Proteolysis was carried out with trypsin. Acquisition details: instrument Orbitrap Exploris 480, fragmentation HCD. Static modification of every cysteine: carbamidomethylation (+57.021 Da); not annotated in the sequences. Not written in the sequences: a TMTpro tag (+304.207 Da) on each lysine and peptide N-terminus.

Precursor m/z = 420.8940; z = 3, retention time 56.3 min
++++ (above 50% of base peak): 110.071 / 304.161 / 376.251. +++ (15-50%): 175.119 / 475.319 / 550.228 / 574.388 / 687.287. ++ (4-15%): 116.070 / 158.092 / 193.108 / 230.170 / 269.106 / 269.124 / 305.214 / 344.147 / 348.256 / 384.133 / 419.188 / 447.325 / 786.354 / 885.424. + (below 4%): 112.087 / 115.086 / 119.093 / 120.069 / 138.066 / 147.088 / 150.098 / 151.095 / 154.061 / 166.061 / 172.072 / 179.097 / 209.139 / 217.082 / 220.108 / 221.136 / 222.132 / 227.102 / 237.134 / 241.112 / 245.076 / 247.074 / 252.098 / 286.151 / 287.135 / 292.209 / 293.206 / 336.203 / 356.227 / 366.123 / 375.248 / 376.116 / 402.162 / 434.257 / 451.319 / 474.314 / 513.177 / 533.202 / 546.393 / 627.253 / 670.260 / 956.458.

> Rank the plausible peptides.
AVVHMDER [99%]

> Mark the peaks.
imm. H (110.07), y2 (304.16), b1 (376.25), b2 (475.32), y1 (175.12), b3 (574.39), y4 (550.23), y5 (687.29), y5(2+) (344.15), a1 (348.26), a2 (447.33), internal HM (269.11), y3 (419.19), y6 (786.35), whole tag (305.21), internal HMD (384.13), y1-NH3 (158.09), y7 (885.42), y2-NH3 (287.14), internal VH (237.13), a3 (546.39), imm. R-NH3 (112.09), y2-H2O (286.15), internal MD (247.07), y5-NH3 (670.26), y3-NH3 (402.16), y4-NH3 (533.20), internal HMDE (513.18), internal VVH (336.20), internal HM-CO (241.11), b4(2+) (356.23), internal DE (245.08), internal MDE (376.12), internal VH-CO (209.14), internal DE-CO (217.08)

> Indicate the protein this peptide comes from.
ATP-dependent DNA/RNA helicase DHX36 (DHX36, Q9H2U1), residues 83 to 90.

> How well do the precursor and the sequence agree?
The error is -1.2 ppm relative to the theoretical m/z of 420.8945.